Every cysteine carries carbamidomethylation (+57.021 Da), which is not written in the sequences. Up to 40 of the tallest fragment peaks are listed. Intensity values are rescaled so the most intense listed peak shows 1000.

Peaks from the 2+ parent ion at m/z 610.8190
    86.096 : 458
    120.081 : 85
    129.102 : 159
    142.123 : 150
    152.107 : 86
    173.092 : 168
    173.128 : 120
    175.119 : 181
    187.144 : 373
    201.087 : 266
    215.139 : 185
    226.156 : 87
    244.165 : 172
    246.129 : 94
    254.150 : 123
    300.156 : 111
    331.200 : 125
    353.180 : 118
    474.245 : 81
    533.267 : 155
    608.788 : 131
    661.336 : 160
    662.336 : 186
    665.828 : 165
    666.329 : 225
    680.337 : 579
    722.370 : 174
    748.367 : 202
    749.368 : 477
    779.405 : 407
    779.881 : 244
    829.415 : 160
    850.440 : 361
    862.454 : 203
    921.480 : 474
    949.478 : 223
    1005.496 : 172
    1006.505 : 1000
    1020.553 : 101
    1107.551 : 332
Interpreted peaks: 680.337 y6, 921.480 y9, 779.405 y7, 850.440 y8, 201.087 b2, 175.119 y1, 173.092 a2, 533.267 y5, 353.180 b4-H2O, 300.156 b3, 1020.553 y10, 120.081 imm(F)
Leading candidate: EAVAAVFSSSPR (0.99)
Chemical formula: C53H85N15O18
Monoisotopic mass: 1219.6197 Da
Bond coverage: 7 of 11
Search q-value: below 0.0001
Source protein: Adaptin n terminal region domain-containing protein (TGME49_221940, S8GJK1)
Organism: Toxoplasma gondii
Residues the ladder does not order: E1-A2, S8-P11

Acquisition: Sampled organism(s): Toxoplasma gondii ME49. Sample details: strain: ME49; extract: in-gel tryptic digest. Proteolysis was carried out with trypsin. MS/MS acquired on Orbitrap Eclipse.